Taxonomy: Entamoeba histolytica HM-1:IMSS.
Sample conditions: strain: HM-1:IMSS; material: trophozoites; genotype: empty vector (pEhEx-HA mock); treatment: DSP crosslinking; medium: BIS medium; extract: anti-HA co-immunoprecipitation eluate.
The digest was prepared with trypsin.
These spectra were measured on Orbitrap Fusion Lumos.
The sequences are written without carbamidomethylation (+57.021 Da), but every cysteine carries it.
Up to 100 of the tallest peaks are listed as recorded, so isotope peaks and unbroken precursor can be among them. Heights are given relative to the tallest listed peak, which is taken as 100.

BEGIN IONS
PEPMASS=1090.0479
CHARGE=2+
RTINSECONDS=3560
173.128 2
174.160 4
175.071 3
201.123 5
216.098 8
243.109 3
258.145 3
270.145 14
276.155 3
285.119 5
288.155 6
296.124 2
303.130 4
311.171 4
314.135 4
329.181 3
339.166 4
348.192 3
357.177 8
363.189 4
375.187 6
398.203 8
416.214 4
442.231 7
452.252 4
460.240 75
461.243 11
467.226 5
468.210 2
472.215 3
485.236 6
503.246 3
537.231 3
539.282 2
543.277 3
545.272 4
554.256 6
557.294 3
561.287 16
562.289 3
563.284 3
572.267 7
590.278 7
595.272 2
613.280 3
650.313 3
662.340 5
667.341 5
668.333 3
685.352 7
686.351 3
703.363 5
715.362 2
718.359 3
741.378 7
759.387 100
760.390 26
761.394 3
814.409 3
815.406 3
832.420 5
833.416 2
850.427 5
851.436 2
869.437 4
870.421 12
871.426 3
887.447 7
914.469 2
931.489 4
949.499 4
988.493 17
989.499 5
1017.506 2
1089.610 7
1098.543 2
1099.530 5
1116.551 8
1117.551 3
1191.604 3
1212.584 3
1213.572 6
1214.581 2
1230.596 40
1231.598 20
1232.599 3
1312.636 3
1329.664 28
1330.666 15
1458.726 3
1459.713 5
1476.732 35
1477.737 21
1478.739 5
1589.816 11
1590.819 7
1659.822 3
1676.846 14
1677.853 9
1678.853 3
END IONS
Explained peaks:
* 276.155 = y2 +EK
* 363.189 = y3 +S
* 460.240 = y4 +P
* 561.287 = y5 +T
* 662.340 = y6 +T
* 759.387 = y7 +P
* 887.447 = y8 +Q
* 988.493 = y9 +T
* 1116.551 = y10 +Q
* 1230.596 = y11 +N
* 1329.664 = y12 +V
* 1476.732 = y13 +F
* 1589.816 = y14 +L
* 1676.846 = y15 +S
* 175.071 = b2 +SS
* 288.155 = b3 +L
* 375.187 = b4 +S
* 503.246 = b5 +Q
* 590.278 = b6 +S
* 703.363 = b7 +L
* 850.427 = b8 +F
* 949.499 = b9 +V
* 1191.604 = b11 +NQ
* 258.145 = y2-H2O
* 442.231 = y4-H2O
* 543.277 = y5-H2O
* 741.378 = y7-H2O
* 869.437 = y8-H2O
* 870.421 = y8-NH3
* 1098.543 = y10-H2O
* 1099.530 = y10-NH3
* 1212.584 = y11-H2O
* 1213.572 = y11-NH3
* 1312.636 = y12-NH3
* 1458.726 = y13-H2O
* 1459.713 = y13-NH3
* 1659.822 = y15-NH3
* 270.145 = b3-H2O
* 357.177 = b4-H2O
* 485.236 = b5-H2O
* 572.267 = b6-H2O
* 685.352 = b7-H2O
* 832.420 = b8-H2O
* 931.489 = b9-H2O
* 173.128 = int SL-CO
* 201.123 = int SL
* 216.098 = int SQ
* 243.109 = int NQ
* 285.119 = int SQS-H2O
* 296.124 = int PSE-H2O
* 303.130 = int SQS
* 311.171 = int LSQ-H2O
* 314.135 = int PSE
* 329.181 = int LSQ
* 348.192 = int SLF
* 416.214 = int SLSQ
* 472.215 = int NQTQ
* 613.280 = int PTTPSE
* 461.243 = y4 13C
* 562.289 = y5 13C
* 686.351 = b7-H2O 13C
* 760.390 = y7 13C
* 761.394 = y7 13C2
* 833.416 = b8-H2O 13C
* 851.436 = b8 13C
* 871.426 = y8-NH3 13C
* 989.499 = y9 13C
* 1117.551 = y10 13C
* 1214.581 = y11-NH3 13C
* 1231.598 = y11 13C
* 1232.599 = y11 13C2
* 1330.666 = y12 13C
* 1477.737 = y13 13C
* 1478.739 = y13 13C2
* 1590.819 = y14 13C
* 1677.853 = y15 13C
* 1678.853 = y15 13C2
Call: SSLSQSLFVNQTQPTTPSEK [confident]
Chemical formula: C93H151N25O35; Monoisotopic mass: 2178.0804 Da; Precursor mass error: +0.4 ppm; Backbone bonds with an ion: 17 of 19; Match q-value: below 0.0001; Species: Entamoeba histolytica; Neutral mass: 2178.081 Da; Order not shown by the fragments: E19-K20